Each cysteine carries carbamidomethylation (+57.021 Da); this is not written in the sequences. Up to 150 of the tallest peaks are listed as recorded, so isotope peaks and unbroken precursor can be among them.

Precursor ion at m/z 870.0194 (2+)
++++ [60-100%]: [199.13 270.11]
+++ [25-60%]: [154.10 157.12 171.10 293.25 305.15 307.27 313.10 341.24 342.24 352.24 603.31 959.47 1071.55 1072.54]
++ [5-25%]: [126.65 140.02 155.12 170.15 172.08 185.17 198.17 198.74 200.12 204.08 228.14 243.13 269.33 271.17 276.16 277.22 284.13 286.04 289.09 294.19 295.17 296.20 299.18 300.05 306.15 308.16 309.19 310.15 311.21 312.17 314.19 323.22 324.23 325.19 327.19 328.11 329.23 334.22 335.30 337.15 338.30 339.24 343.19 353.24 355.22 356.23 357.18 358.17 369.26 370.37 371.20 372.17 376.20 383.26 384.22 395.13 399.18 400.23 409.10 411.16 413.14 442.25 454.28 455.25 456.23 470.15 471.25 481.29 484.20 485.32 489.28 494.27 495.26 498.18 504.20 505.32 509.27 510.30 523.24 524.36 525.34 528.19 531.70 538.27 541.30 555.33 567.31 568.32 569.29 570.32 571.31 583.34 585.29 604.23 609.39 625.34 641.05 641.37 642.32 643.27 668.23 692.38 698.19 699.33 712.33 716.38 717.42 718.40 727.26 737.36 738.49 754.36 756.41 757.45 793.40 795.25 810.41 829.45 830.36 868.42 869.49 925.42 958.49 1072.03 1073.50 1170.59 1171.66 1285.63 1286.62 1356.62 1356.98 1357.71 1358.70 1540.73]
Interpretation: VVAIADVIELINLATGK
Assignment confidence: confident
Competing matches: n/a
Modifications: none
Elemental formula: C79H139N19O24
Mass error: +0.1 ppm
Matched intensity: 29%
Cleavages seen: 14 of 16
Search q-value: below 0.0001
Residues whose order the peaks leave open: G16-K17
Annotated peaks: 171.10 -> a2 | 199.13 -> b2 | 204.08 -> y2 | 270.11 -> b3 | 305.15 -> y3 | 355.22 -> a4 | 358.17 -> y4-H2O | 376.20 -> y4 | 383.26 -> b4 | 454.28 -> b5 | 489.28 -> y5 | 541.30 -> a6 | 569.29 -> b6 | 585.29 -> y6-H2O | 603.31 -> y6 | 604.23 -> y6 13C | 668.23 -> b7 | 716.38 -> y7 | 829.45 -> y8 | 830.36 -> y8 13C | 958.49 -> y9 | 1071.55 -> y10 | 1170.59 -> y11 | 1171.66 -> y11 13C | 1285.63 -> y12 | 1356.62 -> y13

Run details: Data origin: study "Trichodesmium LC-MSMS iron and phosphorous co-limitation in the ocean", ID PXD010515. Sample from Trichodesmium erythraeum IMS101. Experimental condition: strain: IMS101. Digestion protease: trypsin. MS/MS acquired on Orbitrap Fusion. Low-resolution MS/MS; allow 0.5 m/z on fragment masses.